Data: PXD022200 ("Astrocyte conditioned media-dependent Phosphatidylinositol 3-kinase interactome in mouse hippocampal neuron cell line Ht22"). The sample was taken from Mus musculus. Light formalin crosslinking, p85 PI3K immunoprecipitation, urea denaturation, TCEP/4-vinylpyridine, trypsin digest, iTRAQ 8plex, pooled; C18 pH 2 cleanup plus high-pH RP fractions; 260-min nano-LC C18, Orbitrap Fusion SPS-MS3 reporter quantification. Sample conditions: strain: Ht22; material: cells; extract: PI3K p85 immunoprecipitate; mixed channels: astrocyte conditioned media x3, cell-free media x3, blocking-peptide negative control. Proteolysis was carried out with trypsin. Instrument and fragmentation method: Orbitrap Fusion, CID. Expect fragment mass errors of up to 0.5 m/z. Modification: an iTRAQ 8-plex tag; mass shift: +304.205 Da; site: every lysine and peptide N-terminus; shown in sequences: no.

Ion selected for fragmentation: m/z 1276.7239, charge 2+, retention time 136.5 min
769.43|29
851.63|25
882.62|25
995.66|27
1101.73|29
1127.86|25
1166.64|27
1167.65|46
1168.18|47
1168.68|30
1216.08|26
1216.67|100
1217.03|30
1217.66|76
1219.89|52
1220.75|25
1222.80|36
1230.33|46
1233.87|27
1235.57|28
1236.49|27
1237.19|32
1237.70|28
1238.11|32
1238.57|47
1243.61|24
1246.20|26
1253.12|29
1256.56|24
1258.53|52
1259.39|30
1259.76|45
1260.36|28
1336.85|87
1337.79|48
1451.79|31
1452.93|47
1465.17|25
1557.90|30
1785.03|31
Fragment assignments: 769.43 [y4], 882.62 [y5 +L], 995.66 [y6 +I], 1336.85 [y9 +FGH], 1451.79 [y10 +D], 851.63 [b5], 1101.73 [b7 +HI], 1216.67 [b8 +D], 1557.90 [b11 +FGH], 1337.79 [y9 isotope]
Candidate peptides:
1. TGQLFHIDFGHILGNFK	good, 90%
PTMs: only the fixed ones; Calculated mass: 2551.4161 Da; Mass error: +6.7 ppm; Cleavages seen: 6 of 16; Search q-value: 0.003; From protein: Phosphatidylinositol 4,5-bisphosphate 3-kinase catalytic subunit beta isoform (Pik3cb, Q8BTI9); Location: 924-940; Protein's organism: Mus musculus; Measured neutral mass: 2551.433 Da